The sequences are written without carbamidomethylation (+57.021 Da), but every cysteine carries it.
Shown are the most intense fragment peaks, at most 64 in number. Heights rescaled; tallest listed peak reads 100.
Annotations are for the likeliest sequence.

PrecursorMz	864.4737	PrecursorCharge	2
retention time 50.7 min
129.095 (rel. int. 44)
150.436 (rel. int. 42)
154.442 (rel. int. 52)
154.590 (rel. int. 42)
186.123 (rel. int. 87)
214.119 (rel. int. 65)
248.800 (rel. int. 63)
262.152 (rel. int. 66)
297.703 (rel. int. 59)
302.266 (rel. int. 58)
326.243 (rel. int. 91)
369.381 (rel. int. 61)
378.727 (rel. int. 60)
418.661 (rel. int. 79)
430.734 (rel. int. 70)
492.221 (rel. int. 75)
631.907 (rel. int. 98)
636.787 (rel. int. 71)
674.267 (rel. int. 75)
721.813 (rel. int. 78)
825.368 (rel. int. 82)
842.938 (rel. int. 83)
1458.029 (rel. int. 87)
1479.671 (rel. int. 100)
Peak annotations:
y2: 262.152
b3: 326.243
ID: LVIITAGARQQEGESR (60%)
Neutral mass: 1726.933 Da

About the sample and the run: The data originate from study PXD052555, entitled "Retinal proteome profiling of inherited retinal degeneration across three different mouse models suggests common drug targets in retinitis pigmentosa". The biological material was derived from Mus musculus. Sample details: material: retina; genotype: Pde6b rd10 homozygous; health: retinitis pigmentosa model; time: postnatal day 38; setting: dark rearing to postnatal day 28, then cyclic light rearing for 9 days; sex: female. Peptides were generated by digestion with trypsin. The fragmentation method was HCD, and the measurements were made on Q Exactive.